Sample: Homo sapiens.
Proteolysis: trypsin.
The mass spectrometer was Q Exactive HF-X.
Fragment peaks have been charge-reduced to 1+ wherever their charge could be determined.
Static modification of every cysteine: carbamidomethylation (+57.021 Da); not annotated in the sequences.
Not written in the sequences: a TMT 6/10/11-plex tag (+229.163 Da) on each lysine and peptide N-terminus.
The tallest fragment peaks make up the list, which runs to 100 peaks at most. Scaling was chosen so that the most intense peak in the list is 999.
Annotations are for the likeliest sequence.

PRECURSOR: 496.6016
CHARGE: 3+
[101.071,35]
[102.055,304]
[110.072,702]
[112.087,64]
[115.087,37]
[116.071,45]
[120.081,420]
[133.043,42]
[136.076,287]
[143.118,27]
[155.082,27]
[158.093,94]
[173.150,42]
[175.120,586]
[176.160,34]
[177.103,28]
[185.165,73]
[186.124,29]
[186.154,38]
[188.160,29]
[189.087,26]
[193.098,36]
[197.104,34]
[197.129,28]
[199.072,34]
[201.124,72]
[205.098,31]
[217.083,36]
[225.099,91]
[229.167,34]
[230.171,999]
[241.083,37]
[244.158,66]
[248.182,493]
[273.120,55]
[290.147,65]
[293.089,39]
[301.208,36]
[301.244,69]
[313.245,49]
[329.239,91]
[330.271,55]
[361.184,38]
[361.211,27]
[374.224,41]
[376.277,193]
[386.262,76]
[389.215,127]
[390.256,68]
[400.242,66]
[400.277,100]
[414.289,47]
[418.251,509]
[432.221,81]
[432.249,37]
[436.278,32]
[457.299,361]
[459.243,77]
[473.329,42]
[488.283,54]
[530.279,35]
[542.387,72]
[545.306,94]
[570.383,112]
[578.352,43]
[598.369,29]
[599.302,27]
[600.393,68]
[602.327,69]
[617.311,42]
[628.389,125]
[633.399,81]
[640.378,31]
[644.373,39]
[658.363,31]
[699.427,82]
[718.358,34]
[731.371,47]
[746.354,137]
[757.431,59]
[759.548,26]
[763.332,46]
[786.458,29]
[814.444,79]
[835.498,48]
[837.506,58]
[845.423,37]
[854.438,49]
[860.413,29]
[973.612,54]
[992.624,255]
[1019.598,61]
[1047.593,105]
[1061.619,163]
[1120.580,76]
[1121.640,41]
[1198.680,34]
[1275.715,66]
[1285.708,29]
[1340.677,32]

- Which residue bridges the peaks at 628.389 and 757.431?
  The observed gap, 129.042, agrees with the residue mass of glutamate (E), 129.043.

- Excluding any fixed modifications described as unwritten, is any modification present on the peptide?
  No, there is none to report.

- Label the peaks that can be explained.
  - 175.120: y1+
- 290.147: y2+
- 389.215: y3+
- 488.283: y4+
- 602.327: y5+
- 731.371: y6+
- 860.413: y7+
- 418.251: b2+
- 628.389: b4+
- 757.431: b5+
- 158.093: y1-NH3+
- 273.120: y2-NH3+
- 400.242: b2-H2O+
- 390.256: a2+
- 600.393: a4+
- 102.055: Imm-E
- 112.087: Imm-R-NH3
- 230.171: cleaved tag

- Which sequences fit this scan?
  STPLEENVVDR
Chance of being right: 0.99

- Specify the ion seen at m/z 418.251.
  The annotation at m/z 418.251 is b2+, which stands for the first 2 residues (ST), charge 1+.

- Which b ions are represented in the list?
  b2, b4 and b5.

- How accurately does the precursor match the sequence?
  Calc. m/z 496.6016, error 0.0 ppm.

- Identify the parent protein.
  Mitotic interactor and substrate of PLK1 (MISP, Q8IVT2), residues 178 to 188.